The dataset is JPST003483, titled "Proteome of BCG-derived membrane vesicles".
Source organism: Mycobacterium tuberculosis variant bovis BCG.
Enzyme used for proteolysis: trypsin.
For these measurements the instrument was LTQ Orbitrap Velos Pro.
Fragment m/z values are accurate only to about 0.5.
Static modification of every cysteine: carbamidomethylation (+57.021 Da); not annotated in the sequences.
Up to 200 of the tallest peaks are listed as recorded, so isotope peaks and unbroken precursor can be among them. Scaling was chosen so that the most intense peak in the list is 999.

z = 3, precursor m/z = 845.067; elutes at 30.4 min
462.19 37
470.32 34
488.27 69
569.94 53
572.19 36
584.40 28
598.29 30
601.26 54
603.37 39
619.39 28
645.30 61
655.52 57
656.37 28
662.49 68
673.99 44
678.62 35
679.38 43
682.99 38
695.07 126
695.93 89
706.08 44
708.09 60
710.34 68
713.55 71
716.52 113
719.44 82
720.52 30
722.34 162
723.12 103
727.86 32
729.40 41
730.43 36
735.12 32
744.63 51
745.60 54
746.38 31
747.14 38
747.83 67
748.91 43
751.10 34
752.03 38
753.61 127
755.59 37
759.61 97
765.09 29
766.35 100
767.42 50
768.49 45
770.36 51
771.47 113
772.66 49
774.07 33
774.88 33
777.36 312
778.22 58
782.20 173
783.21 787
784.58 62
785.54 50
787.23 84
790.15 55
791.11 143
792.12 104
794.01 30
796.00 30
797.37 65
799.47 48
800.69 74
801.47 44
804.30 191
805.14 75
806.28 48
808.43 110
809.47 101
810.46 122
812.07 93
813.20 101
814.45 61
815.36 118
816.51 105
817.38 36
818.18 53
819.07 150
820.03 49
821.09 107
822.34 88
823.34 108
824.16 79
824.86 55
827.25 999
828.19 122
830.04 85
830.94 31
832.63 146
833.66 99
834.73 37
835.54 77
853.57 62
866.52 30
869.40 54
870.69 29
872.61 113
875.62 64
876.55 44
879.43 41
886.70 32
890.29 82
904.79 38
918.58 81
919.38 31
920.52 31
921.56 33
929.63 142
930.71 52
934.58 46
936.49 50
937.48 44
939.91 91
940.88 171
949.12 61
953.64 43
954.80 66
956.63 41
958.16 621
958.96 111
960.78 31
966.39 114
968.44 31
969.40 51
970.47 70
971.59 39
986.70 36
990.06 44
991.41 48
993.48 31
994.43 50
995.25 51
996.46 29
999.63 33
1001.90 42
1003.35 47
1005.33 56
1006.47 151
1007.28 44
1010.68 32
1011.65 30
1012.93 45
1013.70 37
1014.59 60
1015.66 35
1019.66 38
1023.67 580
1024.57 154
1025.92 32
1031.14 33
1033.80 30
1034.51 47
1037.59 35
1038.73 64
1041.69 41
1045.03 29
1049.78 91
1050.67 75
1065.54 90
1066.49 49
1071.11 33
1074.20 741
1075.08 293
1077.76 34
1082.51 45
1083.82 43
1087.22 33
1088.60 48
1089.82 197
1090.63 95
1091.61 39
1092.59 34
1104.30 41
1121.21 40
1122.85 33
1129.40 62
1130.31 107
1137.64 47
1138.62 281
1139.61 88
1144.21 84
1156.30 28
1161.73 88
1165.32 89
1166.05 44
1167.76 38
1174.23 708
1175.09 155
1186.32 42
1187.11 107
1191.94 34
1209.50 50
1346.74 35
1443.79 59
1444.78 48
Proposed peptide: SVAETMGNYHPHGDASIYDTLVR
Confidence: very strong, 99%
Mods: none; Elemental formula: C109H165N31O37S; Calculated mass: 2532.1703 Da; Explained intensity: 30%; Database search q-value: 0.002; Neutral mass: 2532.179 Da; Order not fixed by the main ion series: S1-V2, E4-M6, H12-D14, A15-I17, D19-V22
Explained peaks: 603.37 = y5, 716.52 = y19+++ or b20+++, 722.34 = y13++, 759.61 = y20+++, 766.35 = y6, 767.42 = y6 M+1, 783.21 = y21+++, 787.23 = b22+++, 791.11 = y14++, 819.07 = b16-H2O++, 872.61 = y15++, 929.63 = y16++, 958.16 = y17++, 966.39 = y8 or b18++, 1023.67 = y18++ or b19++, 1037.59 = y9, 1074.20 = y19++ or b20++, 1138.62 = y20++, 1174.23 = y21++, 1346.74 = y12, 1443.79 = y13, 1444.78 = y13 M+1